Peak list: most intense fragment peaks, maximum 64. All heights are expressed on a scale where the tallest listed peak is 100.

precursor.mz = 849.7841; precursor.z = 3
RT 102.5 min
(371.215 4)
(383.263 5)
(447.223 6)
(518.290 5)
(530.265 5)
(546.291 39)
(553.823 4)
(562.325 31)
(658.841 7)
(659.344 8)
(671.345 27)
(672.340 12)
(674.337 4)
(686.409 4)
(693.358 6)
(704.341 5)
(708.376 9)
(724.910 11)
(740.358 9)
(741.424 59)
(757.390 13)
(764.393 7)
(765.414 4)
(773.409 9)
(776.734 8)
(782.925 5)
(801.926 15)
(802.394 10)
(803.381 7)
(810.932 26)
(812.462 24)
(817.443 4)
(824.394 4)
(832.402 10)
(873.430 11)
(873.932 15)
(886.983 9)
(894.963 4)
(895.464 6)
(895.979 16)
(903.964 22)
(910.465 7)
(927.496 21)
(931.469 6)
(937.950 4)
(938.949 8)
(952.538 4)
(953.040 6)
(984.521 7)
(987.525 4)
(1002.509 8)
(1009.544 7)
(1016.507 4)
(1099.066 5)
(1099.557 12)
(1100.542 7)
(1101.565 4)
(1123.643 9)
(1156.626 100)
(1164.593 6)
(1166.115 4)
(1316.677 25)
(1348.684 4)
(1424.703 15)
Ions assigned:
741.424 → y7
371.215 → y7 2+
812.462 → y8 +A
1123.643 → y11 +PTL
562.325 → y11 2+
724.910 → y14 2+ +PDL
810.932 → y16 2+ +GD
895.979 → y18 2+ +GI
952.538 → y19 2+ +L
1009.544 → y20 2+ +N
530.265 → b5
757.390 → b7 +NL
927.496 → b9 +GI
984.521 → b10 +G
1099.557 → b11 +D
1424.703 → b14 +PDL
773.409 → y15-H2O 2+
801.926 → y16-H2O 2+
886.983 → y18-H2O 2+
740.358 → b7-NH3
910.465 → b9-NH3
953.040 → y19 2+ isotope
Plausible peptides: {"GMDIINLGIGDPDLPTLAPVVEAAR": "probable, 90%"}
Modifications: none
Elemental formula: C112H187N29O36S
Theoretical neutral mass: 2546.3414 Da
Error: -4.3 ppm
Bonds covered: 9 of 24
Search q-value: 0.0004
Neutral mass: 2546.330 Da
Residues the ladder does not order: G1-I5, G8-I9, P12-L14, P15-L17, P19-R25

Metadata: Proteolytic enzyme: trypsin. The measurements used LTQ Orbitrap Velos as the mass spectrometer and CID for fragmentation.